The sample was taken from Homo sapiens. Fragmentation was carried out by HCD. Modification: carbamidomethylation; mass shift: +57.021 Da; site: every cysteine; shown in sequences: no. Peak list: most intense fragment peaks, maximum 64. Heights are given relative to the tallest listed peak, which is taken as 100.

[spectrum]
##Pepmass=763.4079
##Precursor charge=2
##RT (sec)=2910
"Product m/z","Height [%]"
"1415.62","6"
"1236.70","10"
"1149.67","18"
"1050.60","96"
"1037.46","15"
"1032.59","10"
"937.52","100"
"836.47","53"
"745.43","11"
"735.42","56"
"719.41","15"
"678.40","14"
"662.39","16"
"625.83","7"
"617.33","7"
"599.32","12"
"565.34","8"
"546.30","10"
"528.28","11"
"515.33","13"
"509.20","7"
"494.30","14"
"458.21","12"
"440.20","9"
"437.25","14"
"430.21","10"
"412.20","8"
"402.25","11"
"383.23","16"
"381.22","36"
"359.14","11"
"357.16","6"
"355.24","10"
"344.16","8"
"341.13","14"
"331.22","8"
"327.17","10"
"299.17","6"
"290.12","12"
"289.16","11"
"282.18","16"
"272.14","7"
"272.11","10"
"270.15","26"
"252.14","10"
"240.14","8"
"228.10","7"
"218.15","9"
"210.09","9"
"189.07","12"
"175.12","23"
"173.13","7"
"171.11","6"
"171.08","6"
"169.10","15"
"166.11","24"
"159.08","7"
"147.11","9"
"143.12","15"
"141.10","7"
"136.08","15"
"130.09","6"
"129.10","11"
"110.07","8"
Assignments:
175.12 y1 +R
289.16 y2 +N
402.25 y3 +L
515.33 y4 +L
678.40 y5 +Y
735.42 y6 +G
836.47 y7 +T
937.52 y8 +T
1050.60 y9 +L
1149.67 y10 +V
1236.70 y11 +S
189.07 b2 +MG
290.12 b3 +T
272.14 y2-NH3
1032.59 y9-H2O
272.11 b3-H2O
359.14 b4-H2O
458.21 b5-H2O
159.08 GT internal
136.08 immonium Y
Best candidate: MGTSVLTTGYLLNR
Match confidence: 99%
Modified residues: none
Calculated mass: 1524.7970 Da
Mass error: +2.8 ppm
Backbone bonds with an ion: 12 of 13
Source protein: Creatine kinase S-type, mitochondrial (CKMT2, P17540)